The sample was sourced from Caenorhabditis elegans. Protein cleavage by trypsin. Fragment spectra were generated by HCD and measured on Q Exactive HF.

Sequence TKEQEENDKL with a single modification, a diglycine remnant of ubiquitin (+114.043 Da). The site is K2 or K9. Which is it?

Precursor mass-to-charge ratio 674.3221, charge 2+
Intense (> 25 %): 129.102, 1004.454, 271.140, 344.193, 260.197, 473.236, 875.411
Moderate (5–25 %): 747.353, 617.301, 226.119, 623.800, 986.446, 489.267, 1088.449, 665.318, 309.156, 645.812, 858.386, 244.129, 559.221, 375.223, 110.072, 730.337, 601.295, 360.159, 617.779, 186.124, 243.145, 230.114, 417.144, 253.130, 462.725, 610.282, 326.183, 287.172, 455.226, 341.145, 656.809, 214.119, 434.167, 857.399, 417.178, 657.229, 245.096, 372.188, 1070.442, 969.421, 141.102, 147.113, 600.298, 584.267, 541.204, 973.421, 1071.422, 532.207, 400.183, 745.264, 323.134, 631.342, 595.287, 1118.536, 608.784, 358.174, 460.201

For y2+ at 260.197, b2+ at 344.193 and y8+ at 1004.454, K2 gives a match and placement on K9 gives none. Site = K2; peptide = TK[GG]EQEENDKL.

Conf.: confident
Fragment annotation: 244.129: int DK; 260.197: y2+; 326.183: b2-H2O+; 344.193: b2+; 358.174: int NDK; 372.188: int K[GG]E; 375.223: y3+; 455.226: b3-H2O+; 473.236: b3+; 489.267: y4+; 584.267: b4-NH3+; 600.298: y5-H2O+; 601.295: b4+; 623.800: y9++; 665.318: prec-H2O++; 730.337: b5+; 747.353: y6+; 857.399: y7-H2O+; 858.386: y7-NH3+; 875.411: y7+; 973.421: b7+; 986.446: y8-H2O+; 1004.454: y8+; 1070.442: b8-H2O+; 1071.422: b8-NH3+; 1088.449: b8+